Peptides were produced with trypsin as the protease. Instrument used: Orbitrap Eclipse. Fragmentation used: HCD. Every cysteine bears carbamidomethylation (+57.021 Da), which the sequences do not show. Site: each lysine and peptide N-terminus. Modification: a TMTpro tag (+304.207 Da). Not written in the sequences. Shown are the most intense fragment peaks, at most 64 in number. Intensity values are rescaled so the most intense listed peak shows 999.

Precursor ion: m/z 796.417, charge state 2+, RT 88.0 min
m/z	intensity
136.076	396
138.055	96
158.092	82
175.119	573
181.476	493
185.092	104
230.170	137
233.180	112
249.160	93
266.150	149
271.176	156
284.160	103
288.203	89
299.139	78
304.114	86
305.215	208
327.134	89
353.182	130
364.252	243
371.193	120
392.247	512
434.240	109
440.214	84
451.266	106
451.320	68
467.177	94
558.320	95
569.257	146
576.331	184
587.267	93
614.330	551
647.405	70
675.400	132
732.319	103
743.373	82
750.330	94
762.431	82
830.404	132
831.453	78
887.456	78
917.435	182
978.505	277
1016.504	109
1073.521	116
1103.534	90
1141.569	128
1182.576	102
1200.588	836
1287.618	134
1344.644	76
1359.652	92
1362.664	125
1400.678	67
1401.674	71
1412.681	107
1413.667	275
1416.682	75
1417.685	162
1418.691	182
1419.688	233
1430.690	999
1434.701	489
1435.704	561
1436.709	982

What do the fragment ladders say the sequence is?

The 2+ precursor at m/z 796.417 corresponds to a neutral mass of 1590.819 Da.

The y ions, taken from the C-terminus, build up from water plus a proton (19.018):
y1 175.119: +156.101 = R
y2 288.203: +113.084 = L/I
y3 451.266: +163.063 = Y
y4 614.330: +163.064 = Y
y5 743.373: +129.043 = E
y6 830.404: +87.031 = S
y7 917.435: +87.031 = S
y8 1016.504: +99.069 = V
y9 1103.534: +87.030 = S
y10 1200.588: +97.054 = P
How far from the last y ion to MH+? 391.24 = S with the terminal +304.21

b series, N-terminal end first, starting from the mass of a proton (1.007):
b1 392.247: +391.240 = S with the terminal +304.21
b3 576.331: +184.084 = a gap that could be P + S
b4 675.400: +99.069 = V
b5 762.431: +87.031 = S
b7 978.505: +216.074 = a gap that could be D + T, or E + S
b8 1141.569: +163.064 = Y
Spacing between the final b ion and MH+ minus water: 432.25 = unidentified residues

Assigned peptide SPSVSSEYYIR, theoretical mass 1590.821 Da. Telling L from I takes more than these masses.

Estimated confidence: almost certain, 99%
Peaks accounted for:
mz,ion
136.08,immonium Y
158.09,y1-NH3
175.12,y1
185.09,int PS
266.15,int PSV-H2O
271.18,y2-NH3
284.16,int PSV
288.20,y2
299.14,int YY-CO
304.11,int SSE
305.22,whole tag
327.13,int YY
364.25,a1
371.19,int PSVS
392.25,b1
434.24,y3-NH3
440.21,int YYI
451.27,y3
467.18,int SSEY
558.32,b3-H2O
569.26,int EYYI
576.33,b3
587.27,int PSVSSE
614.33,y4
647.41,a4
675.40,b4
743.37,y5
762.43,b5
830.40,y6
831.45,b6-H2O
917.44,y7
978.51,b7
1016.50,y8
1103.53,y9
1141.57,b8
1182.58,y10-H2O
1200.59,y10